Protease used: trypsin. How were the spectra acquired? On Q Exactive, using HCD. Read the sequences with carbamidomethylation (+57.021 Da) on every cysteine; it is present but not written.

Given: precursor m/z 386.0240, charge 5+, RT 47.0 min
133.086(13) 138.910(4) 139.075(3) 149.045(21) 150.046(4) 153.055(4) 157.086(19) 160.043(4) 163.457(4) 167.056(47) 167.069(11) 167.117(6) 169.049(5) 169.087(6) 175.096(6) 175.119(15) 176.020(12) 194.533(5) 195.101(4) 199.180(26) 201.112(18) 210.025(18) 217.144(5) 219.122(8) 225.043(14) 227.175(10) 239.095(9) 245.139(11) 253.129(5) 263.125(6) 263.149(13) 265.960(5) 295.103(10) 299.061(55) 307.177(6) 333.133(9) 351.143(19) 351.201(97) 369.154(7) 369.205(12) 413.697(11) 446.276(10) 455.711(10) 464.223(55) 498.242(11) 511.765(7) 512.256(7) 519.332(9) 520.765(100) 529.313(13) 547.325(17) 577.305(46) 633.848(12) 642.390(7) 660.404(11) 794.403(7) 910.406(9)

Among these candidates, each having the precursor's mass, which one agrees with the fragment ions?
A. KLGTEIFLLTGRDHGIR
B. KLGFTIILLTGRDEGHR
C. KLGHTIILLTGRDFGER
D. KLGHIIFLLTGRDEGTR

The answer is B. Counting the matched b and y ions gives 2 for A, 11 for B, 1 for C and 1 for D.

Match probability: 99%
Ions assigned: 175.12 [y1] | 369.21 [y3] | 413.70 [y7 2+] | 446.28 [b4] | 455.71 [y8-NH3 2+] | 464.22 [y8 2+] | 498.24 [y4] | 511.77 [y9-H2O 2+] | 512.26 [y9-NH3 2+] | 519.33 [a5] | 520.77 [y9 2+] | 529.31 [b5-H2O] | 547.33 [b5] | 577.31 [y10 2+] | 633.85 [y11 2+] | 642.39 [b6-H2O] | 660.40 [b6] | 910.41 [y8-NH3]